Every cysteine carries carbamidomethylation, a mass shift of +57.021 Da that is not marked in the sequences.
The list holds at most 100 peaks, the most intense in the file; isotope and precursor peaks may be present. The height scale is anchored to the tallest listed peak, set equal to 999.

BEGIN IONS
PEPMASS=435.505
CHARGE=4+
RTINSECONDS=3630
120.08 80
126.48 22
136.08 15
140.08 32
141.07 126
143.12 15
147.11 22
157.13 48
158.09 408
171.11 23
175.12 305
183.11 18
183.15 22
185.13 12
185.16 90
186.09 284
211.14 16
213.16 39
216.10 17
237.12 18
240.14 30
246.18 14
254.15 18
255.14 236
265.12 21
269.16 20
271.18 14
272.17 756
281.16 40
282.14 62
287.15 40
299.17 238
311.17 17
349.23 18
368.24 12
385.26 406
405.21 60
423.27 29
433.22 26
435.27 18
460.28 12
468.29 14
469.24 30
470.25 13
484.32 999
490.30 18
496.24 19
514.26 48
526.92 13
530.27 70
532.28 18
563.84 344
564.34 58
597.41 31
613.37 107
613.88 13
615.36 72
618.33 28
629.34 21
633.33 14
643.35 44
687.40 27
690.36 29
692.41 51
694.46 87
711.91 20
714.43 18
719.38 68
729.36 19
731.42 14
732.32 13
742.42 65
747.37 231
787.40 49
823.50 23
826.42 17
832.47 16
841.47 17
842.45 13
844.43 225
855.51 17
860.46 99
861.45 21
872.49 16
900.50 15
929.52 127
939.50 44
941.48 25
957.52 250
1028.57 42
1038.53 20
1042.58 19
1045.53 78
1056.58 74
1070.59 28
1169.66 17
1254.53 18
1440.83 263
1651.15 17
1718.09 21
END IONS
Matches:
1. NALGGTVFREPIVIPR, 99%
PTMs: none; Calculated monoisotopic mass: 1737.9890 Da; Backbone bonds with an ion: 13 of 15; Protein: Isocitrate dehydrogenase [NADP] (SMACR_06282, A0A8S8ZWI8); Location: 153-168; Neutral mass: 1737.991 Da; Stretches of unproven order: N1-A2, G5-T6
Matched peaks: 120.08 = imm F, 143.12 = internal-LG-CO, 157.13 = internal-AL-CO, 158.09 = a2, 171.11 = internal-LG, 175.12 = y1, 183.15 = internal-PI-CO, 185.13 = internal-AL, 185.16 = internal-IV-CO, 186.09 = b2, 211.14 = internal-PI, 213.16 = internal-IV, 216.10 = internal-GGT, 255.14 = y2-NH3, 271.18 = a3, 272.17 = y2, 281.16 = b3-H2O, 282.14 = b3-NH3, 299.17 = b3, 385.26 = y3, 405.21 = internal-GTVF, 433.22 = internal-FRE, 484.32 = y4, 490.30 = y8++, 514.26 = b6, 530.27 = internal-FREP, 563.84 = y9++, 564.34 = y9++ iso1, 597.41 = y5, 613.37 = y10++, 613.88 = y10++ iso1, 692.41 = y12++, 694.46 = y6, 711.91 = y13-H2O++, 823.50 = y7, 1045.53 = b10, 1440.83 = y13

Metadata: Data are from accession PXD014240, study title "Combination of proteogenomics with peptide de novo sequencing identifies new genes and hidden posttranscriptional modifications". The sample analysed here came from Sordaria macrospora. Sample conditions: strain: R19027 (wild type); genotype: wild type; genome: PRJNA391581; material: mycelium; time: 7 days; medium: BMM liquid medium; method: trypsin digestion, pH 8. The sample was digested using trypsin.